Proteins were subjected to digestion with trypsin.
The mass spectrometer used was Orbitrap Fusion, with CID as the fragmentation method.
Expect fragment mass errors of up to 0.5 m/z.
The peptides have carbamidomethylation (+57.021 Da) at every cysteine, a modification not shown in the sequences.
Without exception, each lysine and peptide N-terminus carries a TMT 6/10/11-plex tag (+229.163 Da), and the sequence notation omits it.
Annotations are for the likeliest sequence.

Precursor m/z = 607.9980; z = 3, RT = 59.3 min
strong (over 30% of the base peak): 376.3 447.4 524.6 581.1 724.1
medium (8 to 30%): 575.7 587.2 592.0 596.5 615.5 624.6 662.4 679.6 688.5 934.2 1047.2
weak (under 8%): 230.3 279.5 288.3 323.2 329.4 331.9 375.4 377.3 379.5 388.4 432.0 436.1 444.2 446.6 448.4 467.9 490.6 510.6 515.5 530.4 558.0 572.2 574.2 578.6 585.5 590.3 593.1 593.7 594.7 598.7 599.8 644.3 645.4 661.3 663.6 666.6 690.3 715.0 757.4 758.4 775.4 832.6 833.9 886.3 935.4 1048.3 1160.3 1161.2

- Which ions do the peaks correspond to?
  724.1 → b11++
581.1 → b8++
376.3 → y1
524.6 → b7++
447.4 → y2
624.6 → b9++
662.4 → y4
1047.2 → b7
934.2 → b6
615.5 → b9-H2O++
688.5 → b10++
679.6 → b10-H2O++
377.3 → y1 M+1
467.9 → b6++
448.4 → y2 M+1
1048.3 → b7 M+1
645.4 → y4-NH3
775.4 → y5
644.3 → y4-H2O
530.4 → b3
935.4 → b6 M+1
757.4 → y5-H2O
690.3 → b4

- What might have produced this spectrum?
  {"ATQCEDLLSQAK": "99%"}

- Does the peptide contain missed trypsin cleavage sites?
  No missed sites.

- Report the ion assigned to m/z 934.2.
  The peak at m/z 934.2 is b6: the first 6 residues (ATQCED), charge 1+.

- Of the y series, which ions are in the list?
  y1, y2, y4 and y5.